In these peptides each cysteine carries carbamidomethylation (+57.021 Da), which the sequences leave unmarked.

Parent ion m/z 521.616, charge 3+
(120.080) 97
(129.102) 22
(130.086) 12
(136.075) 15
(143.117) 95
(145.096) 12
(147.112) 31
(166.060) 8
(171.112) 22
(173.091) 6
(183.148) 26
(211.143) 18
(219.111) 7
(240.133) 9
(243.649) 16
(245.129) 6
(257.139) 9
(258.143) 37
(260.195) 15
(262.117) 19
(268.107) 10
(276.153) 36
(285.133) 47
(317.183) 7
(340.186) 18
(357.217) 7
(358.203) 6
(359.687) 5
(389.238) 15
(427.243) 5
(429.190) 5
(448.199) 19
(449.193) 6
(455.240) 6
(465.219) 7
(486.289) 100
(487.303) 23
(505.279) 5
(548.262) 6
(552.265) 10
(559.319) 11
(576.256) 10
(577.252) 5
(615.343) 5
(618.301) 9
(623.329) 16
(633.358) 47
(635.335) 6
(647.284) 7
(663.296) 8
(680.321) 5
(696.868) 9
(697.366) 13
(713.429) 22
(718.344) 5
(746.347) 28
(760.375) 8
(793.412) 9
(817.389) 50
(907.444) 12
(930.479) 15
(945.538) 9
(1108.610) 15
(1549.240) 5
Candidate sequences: {"AVFHYQALFPIEK": "99%"}
Mods: none; Molecular formula: C77H111N17O18; Intensity explained: 75%; Bond coverage: 10 of 12; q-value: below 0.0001; Taxon: Caenorhabditis elegans; Precursor neutral mass: 1561.826 Da; Order not shown by the fragments: A1-V2, Q6-A7
Annotation: [(120.080, "imm(F)"), (129.102, "y1-H2O+"), (130.086, "y1-NH3+"), (136.075, "imm(Y)"), (143.117, "a2+"), (147.112, "y1+"), (171.112, "b2+"), (183.148, "internal PI-CO"), (211.143, "internal PI"), (243.649, "y4++"), (245.129, "internal FP"), (257.139, "internal FH-CO"), (258.143, "y2-H2O+"), (276.153, "y2+"), (285.133, "internal FH"), (317.183, "y5++"), (340.186, "internal PIE"), (389.238, "y3+"), (427.243, "a4+"), (429.190, "internal HYQ"), (448.199, "internal FHY"), (455.240, "b4+"), (486.289, "y4+"), (576.256, "internal FHYQ"), (615.343, "y5-H2O+"), (618.301, "b5+"), (623.329, "y10++"), (633.358, "y5+"), (635.335, "b11-H2O++"), (696.868, "y11++"), (697.366, "y11++ 13C"), (817.389, "b7+"), (930.479, "b8+"), (945.538, "y8+"), (1108.610, "y9+")]

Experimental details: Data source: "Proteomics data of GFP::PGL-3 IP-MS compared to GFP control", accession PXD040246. The sample was obtained from Caenorhabditis elegans. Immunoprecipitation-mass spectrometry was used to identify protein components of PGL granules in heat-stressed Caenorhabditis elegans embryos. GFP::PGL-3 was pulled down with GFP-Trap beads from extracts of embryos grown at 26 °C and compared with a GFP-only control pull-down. Conditions of this sample: material: embryos; treatment: heat stress (26 °C); extract: GFP-Trap immunoprecipitation. The sample was digested using trypsin. Measured on Orbitrap Exploris 480 (HCD).